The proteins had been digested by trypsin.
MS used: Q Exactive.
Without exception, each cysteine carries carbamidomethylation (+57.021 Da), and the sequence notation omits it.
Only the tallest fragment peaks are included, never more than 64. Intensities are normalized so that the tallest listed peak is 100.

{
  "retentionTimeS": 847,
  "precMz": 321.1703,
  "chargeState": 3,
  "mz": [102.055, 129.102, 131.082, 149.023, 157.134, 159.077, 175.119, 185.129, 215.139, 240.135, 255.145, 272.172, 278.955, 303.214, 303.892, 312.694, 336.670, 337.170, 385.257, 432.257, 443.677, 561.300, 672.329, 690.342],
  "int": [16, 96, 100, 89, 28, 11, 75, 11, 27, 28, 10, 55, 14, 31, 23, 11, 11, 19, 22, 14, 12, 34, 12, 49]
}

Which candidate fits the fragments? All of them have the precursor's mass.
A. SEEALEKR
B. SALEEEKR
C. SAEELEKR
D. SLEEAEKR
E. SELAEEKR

Option B, SALEEEKR.

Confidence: confident
Peak annotations:
y1 175.12
y2 303.21
y3 432.26
y4 561.30
y5 690.34
b2 159.08
y5-H2O 672.33
y5-H2O++ 336.67
a2 131.08
internal AL-CO 157.13
internal AL 185.13
imm. E 102.06